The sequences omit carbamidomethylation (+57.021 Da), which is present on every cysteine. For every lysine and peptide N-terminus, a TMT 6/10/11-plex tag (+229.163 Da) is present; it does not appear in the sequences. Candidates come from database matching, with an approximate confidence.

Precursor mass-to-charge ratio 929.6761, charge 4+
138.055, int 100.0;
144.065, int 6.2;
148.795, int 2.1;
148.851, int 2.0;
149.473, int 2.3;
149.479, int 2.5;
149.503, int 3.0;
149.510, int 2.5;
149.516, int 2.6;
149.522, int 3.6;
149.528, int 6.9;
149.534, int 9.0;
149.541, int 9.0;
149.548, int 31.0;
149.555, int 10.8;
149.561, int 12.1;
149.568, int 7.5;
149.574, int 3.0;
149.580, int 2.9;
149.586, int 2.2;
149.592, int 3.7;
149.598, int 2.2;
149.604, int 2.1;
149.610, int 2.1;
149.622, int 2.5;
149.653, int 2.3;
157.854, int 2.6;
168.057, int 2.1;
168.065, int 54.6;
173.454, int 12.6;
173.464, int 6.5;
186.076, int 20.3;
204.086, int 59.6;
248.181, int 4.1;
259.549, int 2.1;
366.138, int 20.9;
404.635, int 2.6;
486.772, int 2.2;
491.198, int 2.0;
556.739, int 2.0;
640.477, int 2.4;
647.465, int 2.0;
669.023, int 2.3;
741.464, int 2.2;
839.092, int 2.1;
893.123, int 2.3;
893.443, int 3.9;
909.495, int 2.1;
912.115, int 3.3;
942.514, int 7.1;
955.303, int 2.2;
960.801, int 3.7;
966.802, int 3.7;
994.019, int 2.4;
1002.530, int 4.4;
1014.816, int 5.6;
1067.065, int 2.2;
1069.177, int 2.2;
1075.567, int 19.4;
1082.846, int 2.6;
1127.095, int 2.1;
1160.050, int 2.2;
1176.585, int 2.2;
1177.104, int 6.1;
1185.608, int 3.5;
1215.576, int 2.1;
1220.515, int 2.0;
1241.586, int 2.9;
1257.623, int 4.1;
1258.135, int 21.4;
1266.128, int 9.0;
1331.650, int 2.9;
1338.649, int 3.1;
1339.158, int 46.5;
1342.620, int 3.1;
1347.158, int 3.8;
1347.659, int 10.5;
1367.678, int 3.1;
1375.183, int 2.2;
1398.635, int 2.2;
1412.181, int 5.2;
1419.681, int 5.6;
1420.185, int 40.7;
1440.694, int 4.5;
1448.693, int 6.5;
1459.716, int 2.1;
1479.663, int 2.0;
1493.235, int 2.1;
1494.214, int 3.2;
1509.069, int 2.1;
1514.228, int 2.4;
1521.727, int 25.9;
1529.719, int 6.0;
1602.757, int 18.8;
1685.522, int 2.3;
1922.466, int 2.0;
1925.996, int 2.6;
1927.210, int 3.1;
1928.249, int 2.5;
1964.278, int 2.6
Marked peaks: no ion series assigned
Call: none found
Neutral mass: 3714.675 Da

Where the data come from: Taxonomy: Homo sapiens. Sample details: material: sperm from semen; clinical group: normal. Enzymatic digestion was performed using trypsin. Spectra were recorded on Orbitrap Fusion using HCD fragmentation.